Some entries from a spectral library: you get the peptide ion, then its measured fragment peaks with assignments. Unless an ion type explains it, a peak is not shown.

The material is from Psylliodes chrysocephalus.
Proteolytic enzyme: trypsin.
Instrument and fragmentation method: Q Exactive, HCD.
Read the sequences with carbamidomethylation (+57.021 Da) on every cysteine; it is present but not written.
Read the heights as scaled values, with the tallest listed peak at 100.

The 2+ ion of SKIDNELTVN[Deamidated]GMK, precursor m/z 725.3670
129.102[100] [y1-H2O],
130.086[8] [y1-NH3],
147.113[17] [y1],
198.124[12] [b2-H2O],
199.107[4] [b2-NH3],
201.123[2] [int TV],
215.139[4] [int LT],
216.134[71] [b2],
229.118[2] [int ID],
243.134[4] [int EL],
278.153[9] [y2],
301.222[4] [a3],
311.207[16] [b3-H2O],
329.218[26] [b3],
335.175[36] [y3],
359.120[2] [int DNE],
432.190[4] [y4-H2O],
433.176[2] [y4-NH3],
444.245[18] [b4],
450.201[59] [y4],
472.202[5] [int IDNE],
541.266[3] [b5-NH3],
549.270[14] [y5],
558.282[2] [b5],
650.318[21] [y6],
670.302[5] [b6-NH3],
681.853[9] [y12^2],
687.335[8] [b6],
716.362[14] [precursor-H2O^2],
763.404[16] [y7],
800.409[5] [b7],
883.449[2] [b8-H2O],
892.445[9] [y8],
901.458[4] [b8],
988.477[2] [y9-H2O],
1000.534[6] [b9],
1006.492[15] [y9],
1103.499[4] [y10-H2O],
1104.488[2] [y10-NH3],
1115.568[7] [b10],
1121.516[39] [y10],
1216.585[4] [y11-H2O],
1234.598[38] [y11]
How sure: 99%

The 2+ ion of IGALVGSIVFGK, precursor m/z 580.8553
84.081[11] [imm. K-NH3],
86.097[100] [imm. L/I],
120.081[19] [imm. F],
129.102[13] [y1-H2O],
130.086[4] [y1-NH3],
143.118[9] [a2],
147.113[9] [y1],
157.134[10] [int AL-CO],
171.113[56] [b2],
173.129[6] [int SI-CO],
185.129[10] [int AL],
185.165[13] [int LV-CO],
201.124[7] [int SI],
204.134[17] [y2],
213.160[7] [int LV],
240.135[4] [int GSI-H2O],
242.150[95] [b3],
258.144[6] [int GSI],
327.239[27] [a4],
341.218[25] [int GALV],
351.202[36] [y3],
355.234[20] [b4],
357.213[12] [int LVGS],
426.306[5] [a5],
450.270[14] [y4],
454.302[3] [b5],
650.388[7] [y6],
707.409[64] [y7],
806.477[46] [y8],
919.561[14] [y9],
990.596[6] [y10],
1047.620[19] [y11]
How sure: 99%

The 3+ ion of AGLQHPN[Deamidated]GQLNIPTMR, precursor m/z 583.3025
171.112[3] [int GL],
175.119[8] [y1],
200.139[5] [int LN-CO],
228.134[8] [int LN],
242.149[4] [b3],
252.633[16] [y4^2],
398.165[3] [int PN[Deamidated]GQ],
407.209[7] [y3],
452.716[8] [b9^2],
479.273[5] [a5],
486.251[4] [y4-H2O],
487.236[7] [y4-NH3],
504.259[100] [y4],
507.268[10] [b5],
509.257[3] [b10^2],
557.766[3] [b11-NH3^2],
566.279[6] [b11^2],
617.345[12] [y5],
621.315[3] [y11^2],
621.818[3] [y11^2 M+1],
625.297[5] [int PN[Deamidated]GQLN],
714.367[2] [y6-NH3],
731.386[19] [y6],
776.368[6] [b8],
827.443[3] [y7-NH3],
844.473[5] [y7],
904.426[21] [b9],
1017.516[6] [b10],
1131.552[13] [b11]
How sure: 95%

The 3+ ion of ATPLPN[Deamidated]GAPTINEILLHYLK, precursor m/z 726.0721
173.092[6] [b2],
183.149[54] [int PL-CO],
199.108[4] [int TP],
199.180[27] [int IL-CO],
211.144[27] [int PL],
213.087[3] [int PN[Deamidated]],
215.140[4] [int TI],
227.175[16] [int IL],
243.134[3] [int EI],
244.093[4] [int NE],
252.134[27] [b3-H2O],
260.197[5] [y2],
270.108[4] [int PN[Deamidated]G],
270.144[10] [b3],
341.146[18] [int PN[Deamidated]GA],
355.234[7] [a4],
356.219[3] [int EIL],
383.230[6] [b4],
423.266[9] [y3],
539.244[5] [int PN[Deamidated]GAPT],
551.280[3] [int PLPN[Deamidated]GA],
560.320[13] [y4],
652.328[6] [b7],
673.404[8] [y5],
786.487[11] [y6],
791.456[9] [y14^2],
848.970[10] [y15^2],
888.484[9] [y16-H2O^2],
897.493[100] [y16^2],
899.577[5] [y7],
1142.657[11] [y9],
1453.839[16] [y12]
How sure: 99%

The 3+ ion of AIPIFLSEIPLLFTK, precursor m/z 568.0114
120.081[24] [imm. F],
129.102[10] [y1-H2O],
130.086[3] [y1-NH3],
147.113[6] [y1],
157.134[73] [a2],
183.149[63] [int IP-CO],
185.128[20] [b2],
199.071[3] [int SE-H2O],
211.144[41] [int IP],
217.081[3] [int SE],
233.164[11] [int IF-CO],
248.158[13] [y2],
261.158[12] [int IF],
324.229[19] [int IPI],
358.212[42] [int PIF],
359.728[68] [y6^2],
395.229[23] [y3],
471.298[31] [int IPIF],
508.315[25] [y4],
542.327[3] [b5],
621.393[15] [y5],
687.374[28] [int PIFLSE],
718.450[100] [y6],
831.529[4] [y7],
1047.602[11] [y9],
1307.764[10] [y11]
How sure: 99%